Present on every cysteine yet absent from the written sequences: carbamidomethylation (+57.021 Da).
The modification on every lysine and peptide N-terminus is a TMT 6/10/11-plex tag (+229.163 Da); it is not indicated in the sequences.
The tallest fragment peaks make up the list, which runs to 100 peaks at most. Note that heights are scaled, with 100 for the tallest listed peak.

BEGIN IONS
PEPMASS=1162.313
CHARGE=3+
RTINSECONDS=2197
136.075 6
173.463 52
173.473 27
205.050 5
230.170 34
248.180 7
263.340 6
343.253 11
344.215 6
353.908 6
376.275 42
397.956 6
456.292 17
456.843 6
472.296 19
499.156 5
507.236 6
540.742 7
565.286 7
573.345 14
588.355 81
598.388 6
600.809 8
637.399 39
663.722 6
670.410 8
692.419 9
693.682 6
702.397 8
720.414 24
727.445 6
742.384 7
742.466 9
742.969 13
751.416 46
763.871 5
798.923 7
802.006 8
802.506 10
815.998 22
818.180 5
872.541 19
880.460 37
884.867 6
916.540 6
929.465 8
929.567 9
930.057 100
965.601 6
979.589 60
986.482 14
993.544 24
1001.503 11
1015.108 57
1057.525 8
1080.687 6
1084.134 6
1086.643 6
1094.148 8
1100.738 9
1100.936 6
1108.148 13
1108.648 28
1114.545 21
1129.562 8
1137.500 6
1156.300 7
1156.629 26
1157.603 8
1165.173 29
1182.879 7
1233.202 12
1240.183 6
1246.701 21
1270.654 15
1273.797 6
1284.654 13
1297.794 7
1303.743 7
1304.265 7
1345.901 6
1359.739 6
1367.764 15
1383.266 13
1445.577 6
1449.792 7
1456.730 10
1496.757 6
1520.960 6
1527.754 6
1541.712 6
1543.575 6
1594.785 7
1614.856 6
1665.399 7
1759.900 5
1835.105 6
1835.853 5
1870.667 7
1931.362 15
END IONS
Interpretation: LETFPVKPLFLDVAWNYIEYPDK
ID confidence: 99%
PTMs: only the fixed ones
Molecular formula: C161[13C]12H257N30[15N]3O42
Monoisotopic mass: 3483.9303 Da
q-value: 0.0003
Measured neutral mass: 3483.917 Da
Order not fixed by the main ion series: P5-V6, P8-L9, P21-D22
Assignments:
376.275 y1 +K
588.355 y3 +PD
751.416 y4 +Y
880.460 y5 +E
993.544 y6 +I
1270.654 y8 +NY
1456.730 y9 +W
1527.754 y10 +A
1001.503 y14 2+
1383.266 y19 2+
343.253 b1 +L
472.296 b2 +E
573.345 b3 +T
720.414 b4 +F
916.540 b6 +PV
1273.797 b7 +K
637.399 b7 2+
742.466 b9 2+ +PL
815.998 b10 2+ +F
872.541 b11 2+ +L
930.057 b12 2+ +D
979.589 b13 2+ +V
1015.108 b14 2+ +A
1108.148 b15 2+ +W
1165.173 b16 2+ +N
1246.701 b17 2+ +Y
1367.764 b19 2+ +IE
702.397 b4-H2O
692.419 a4
136.075 Y immonium
230.170 whole tag
742.969 b9 2+ M+1
1108.648 b15 2+ M+1

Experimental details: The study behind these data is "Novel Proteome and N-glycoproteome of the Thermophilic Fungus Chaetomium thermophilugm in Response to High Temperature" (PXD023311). Species: Thermochaetoides thermophila. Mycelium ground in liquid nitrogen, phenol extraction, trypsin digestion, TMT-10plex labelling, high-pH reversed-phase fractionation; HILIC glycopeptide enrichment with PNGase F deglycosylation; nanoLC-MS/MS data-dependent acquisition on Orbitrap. Digestion: trypsin. Fragmentation was carried out by HCD, with Q Exactive Plus as the instrument.